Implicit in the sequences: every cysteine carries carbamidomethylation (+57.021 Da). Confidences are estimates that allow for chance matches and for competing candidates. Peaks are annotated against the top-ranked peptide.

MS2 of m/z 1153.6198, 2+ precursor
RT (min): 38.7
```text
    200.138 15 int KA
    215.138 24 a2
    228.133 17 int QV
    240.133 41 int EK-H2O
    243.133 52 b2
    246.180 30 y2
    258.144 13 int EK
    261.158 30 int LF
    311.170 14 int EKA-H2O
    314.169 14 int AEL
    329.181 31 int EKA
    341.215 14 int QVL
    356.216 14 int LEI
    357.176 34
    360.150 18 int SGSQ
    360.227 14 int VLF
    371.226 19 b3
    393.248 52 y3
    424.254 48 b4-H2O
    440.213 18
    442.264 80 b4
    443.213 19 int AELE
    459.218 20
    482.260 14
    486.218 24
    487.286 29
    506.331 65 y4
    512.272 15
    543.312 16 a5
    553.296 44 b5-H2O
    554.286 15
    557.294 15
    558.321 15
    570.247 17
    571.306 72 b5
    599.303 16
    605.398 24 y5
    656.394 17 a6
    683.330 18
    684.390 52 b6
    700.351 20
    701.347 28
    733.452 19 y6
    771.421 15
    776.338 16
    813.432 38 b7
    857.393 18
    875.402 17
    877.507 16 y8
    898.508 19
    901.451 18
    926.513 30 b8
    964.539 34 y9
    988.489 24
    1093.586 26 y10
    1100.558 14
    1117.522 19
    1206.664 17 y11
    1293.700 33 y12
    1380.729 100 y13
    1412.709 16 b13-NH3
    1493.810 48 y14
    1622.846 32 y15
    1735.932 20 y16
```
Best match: IEKAELEISSIESGSQVLFVK
Conf.: 0.99
Molecular formula: C103H172N24O35
Precursor mass error: -7.2 ppm
Share of listed intensity explained: 74%
Bond coverage: 17 of 20
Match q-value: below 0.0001
Protein match: T9SS type A sorting domain-containing protein (Fjoh_3108, A5FF99)
Residues: 243-263
Observed mass: 2305.225 Da
Residues the ladder does not order: I1-E2, G14-S15, V20-K21

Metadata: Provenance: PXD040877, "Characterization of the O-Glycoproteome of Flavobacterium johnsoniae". Species of origin: Flavobacterium johnsoniae UW101. Recorded for this sample: strain: UW101; material: soluble fraction; extract: SDS-PAGE gel bands, trypsin digest. The protease here was trypsin. Tandem mass spectra were obtained on Orbitrap Fusion Lumos.